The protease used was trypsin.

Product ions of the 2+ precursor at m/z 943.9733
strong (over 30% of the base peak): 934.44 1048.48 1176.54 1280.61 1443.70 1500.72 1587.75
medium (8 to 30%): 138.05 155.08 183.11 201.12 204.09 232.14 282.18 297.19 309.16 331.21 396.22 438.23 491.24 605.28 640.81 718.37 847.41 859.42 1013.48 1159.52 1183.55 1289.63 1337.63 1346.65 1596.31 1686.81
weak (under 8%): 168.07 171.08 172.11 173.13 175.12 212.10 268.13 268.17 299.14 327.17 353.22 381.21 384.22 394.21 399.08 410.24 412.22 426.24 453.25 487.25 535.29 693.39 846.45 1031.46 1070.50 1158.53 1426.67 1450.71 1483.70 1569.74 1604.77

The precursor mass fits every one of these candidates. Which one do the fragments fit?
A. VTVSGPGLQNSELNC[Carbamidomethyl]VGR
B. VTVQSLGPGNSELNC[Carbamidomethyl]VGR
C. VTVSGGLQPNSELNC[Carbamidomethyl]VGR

Answer A: VTVSGPGLQNSELNC[Carbamidomethyl]VGR.

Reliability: almost certain
Explained peaks: {"GP internal": 155.08, "a2": 173.13, "y1": 175.12, "b2-H2O": 183.11, "b2": 201.12, "GPG internal": 212.10, "y2": 232.14, "PGL internal": 268.17, "b3-H2O": 282.18, "SGPG internal": 299.14, "y3": 331.21, "PGLQ internal": 396.22, "b5-H2O": 426.24, "y4": 491.24, "y5": 605.28, "b8-H2O": 693.39, "y6": 718.37, "y7": 847.41, "y8": 934.44, "y9-NH3": 1031.46, "y9": 1048.48, "y10-H2O": 1158.53, "y10-NH3": 1159.52, "y10": 1176.54, "y11": 1289.63, "y12": 1346.65, "y13-NH3": 1426.67, "y13": 1443.70, "y14-NH3": 1483.70, "y14": 1500.72, "y15-H2O": 1569.74, "y15": 1587.75, "y16": 1686.81}